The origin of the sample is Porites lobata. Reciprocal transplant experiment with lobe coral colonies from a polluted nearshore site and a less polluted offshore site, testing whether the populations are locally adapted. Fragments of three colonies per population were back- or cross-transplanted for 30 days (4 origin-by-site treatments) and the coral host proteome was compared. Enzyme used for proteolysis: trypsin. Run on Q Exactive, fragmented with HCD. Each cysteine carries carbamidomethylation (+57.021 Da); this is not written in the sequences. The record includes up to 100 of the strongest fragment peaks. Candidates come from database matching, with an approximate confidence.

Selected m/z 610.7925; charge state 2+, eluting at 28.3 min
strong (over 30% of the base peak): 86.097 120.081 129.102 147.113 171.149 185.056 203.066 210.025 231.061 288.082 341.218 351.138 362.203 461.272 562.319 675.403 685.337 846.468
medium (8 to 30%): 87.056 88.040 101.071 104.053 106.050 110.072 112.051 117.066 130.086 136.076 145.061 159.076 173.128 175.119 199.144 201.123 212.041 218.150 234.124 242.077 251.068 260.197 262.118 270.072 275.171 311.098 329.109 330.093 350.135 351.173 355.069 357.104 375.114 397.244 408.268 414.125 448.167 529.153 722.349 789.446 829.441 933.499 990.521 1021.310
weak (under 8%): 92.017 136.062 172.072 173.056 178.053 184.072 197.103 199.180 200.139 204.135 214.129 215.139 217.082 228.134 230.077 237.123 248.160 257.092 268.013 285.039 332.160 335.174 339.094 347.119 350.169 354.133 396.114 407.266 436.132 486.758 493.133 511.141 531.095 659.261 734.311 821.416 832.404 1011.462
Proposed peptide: DDGSGNLTVSGAK, probability 99%
Modified residues: none
Elemental formula: C48H81N15O22
Theoretical neutral mass: 1219.5681 Da
Mass error: +2.0 ppm
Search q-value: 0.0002
Residues whose order the peaks leave open: none
Explained peaks: 86.097 = immonium L/I, 87.056 = immonium N, 88.040 = a1, 117.066 = internal-GS-CO, 129.102 = y1-H2O, 130.086 = y1-NH3, 145.061 = internal-GS, 147.113 = y1, 172.072 = internal-GN, 173.056 = internal-DG, 200.139 = y2-H2O, 201.123 = y2-NH3, 203.066 = a2, 215.139 = internal-LT, 218.150 = y2, 228.134 = internal-NL, 231.061 = b2, 270.072 = b3-H2O, 275.171 = y3, 288.082 = b3, 347.119 = a4, 357.104 = b4-H2O, 362.203 = y4, 375.114 = b4, 414.125 = b5-H2O, 461.272 = y5, 486.758 = y11-H2O(2+), 529.153 = b6-NH3, 562.319 = y6, 659.261 = b7, 675.403 = y7, 789.446 = y8, 829.441 = y9-NH3, 846.468 = y9, 933.499 = y10, 990.521 = y11